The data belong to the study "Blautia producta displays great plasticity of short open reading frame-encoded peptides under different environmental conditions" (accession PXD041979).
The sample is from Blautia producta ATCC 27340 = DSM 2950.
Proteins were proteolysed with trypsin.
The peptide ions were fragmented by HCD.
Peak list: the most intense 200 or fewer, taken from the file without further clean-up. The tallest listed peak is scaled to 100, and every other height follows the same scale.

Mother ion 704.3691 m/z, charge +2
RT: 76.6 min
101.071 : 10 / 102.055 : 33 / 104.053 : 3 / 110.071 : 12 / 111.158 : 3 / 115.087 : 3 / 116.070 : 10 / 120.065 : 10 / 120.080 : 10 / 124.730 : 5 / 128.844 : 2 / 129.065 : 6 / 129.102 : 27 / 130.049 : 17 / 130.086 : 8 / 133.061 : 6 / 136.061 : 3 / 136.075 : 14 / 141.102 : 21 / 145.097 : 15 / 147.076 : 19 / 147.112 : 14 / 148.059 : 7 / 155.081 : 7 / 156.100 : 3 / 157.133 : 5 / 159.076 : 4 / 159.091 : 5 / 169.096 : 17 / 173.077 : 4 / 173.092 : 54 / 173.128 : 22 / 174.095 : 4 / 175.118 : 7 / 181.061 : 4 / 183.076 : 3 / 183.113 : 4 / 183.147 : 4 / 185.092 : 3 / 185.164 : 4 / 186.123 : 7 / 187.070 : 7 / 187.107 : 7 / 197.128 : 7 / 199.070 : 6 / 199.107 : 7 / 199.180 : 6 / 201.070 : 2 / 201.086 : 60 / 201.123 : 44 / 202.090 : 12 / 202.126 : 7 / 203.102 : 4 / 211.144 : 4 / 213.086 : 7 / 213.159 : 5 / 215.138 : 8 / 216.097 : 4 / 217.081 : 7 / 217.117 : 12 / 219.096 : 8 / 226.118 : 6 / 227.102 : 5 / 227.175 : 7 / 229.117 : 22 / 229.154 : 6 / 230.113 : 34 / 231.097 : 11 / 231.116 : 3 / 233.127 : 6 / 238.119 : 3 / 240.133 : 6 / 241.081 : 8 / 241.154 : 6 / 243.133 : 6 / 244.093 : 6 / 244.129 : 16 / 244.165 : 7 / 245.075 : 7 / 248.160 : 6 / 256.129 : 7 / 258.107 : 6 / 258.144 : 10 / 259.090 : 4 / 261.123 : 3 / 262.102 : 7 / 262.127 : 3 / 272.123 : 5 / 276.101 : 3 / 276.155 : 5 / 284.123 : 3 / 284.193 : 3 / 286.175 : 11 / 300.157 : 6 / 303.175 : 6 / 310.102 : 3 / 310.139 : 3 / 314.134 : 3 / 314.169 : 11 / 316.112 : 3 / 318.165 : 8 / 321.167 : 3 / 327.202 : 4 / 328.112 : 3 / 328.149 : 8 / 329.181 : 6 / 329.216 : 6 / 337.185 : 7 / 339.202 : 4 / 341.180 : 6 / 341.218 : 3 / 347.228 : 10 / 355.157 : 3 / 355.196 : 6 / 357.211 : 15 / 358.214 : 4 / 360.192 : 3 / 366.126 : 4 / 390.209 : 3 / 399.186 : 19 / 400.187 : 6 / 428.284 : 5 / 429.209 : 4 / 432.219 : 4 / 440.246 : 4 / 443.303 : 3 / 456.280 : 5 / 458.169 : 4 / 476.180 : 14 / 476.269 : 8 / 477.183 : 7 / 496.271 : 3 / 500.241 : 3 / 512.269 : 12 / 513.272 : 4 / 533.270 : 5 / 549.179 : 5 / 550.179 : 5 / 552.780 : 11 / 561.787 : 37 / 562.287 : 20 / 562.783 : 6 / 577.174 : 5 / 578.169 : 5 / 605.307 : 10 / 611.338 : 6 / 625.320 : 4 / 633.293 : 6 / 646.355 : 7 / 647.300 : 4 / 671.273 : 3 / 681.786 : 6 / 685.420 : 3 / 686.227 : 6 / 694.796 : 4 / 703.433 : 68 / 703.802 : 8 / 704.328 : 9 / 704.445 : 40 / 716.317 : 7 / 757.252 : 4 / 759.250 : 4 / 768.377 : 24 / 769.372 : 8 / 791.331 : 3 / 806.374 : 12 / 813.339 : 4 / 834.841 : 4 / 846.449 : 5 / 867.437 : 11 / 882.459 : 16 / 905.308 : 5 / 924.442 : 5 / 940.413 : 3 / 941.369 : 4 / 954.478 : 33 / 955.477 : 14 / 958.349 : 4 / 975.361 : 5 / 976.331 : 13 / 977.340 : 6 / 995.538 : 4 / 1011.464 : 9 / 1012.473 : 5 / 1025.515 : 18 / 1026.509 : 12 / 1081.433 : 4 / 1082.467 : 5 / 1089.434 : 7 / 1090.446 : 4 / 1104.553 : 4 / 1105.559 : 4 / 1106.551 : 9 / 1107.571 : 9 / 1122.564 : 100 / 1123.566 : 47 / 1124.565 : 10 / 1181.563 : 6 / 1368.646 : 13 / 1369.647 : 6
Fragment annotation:
y10	1122.564
b2	173.092
y10 isotope	1123.566
y10 2+	561.787
Imm-E	102.055
y8	954.478
y1-H2O	129.102
y6	768.377
y10 2+ isotope	562.287
y9	1025.515
a2	145.097
Imm-Y	136.075
y8 isotope	955.477
y1	147.112
y9 isotope	1026.509
b3	286.175
y10-H2O 2+	552.780
y7	867.437
y2-H2O	258.144
y10 2nd isotope	1124.565
y5	605.307
y1-NH3	130.086
y4	476.269
b2-H2O	155.081
int PAS	256.129
int PASV	355.196
y2	276.155
int PASVYE	647.300
y10-H2O isotope	1105.559
y10-H2O	1104.553
b2 isotope	174.095
int PAS-H2O	238.119
Assignment: TAIPASVYESLEK - secure
Modifications: none; Bonds covered: 10 of 12; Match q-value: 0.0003; Residues the ladder does not order: T1-A2, S10-L11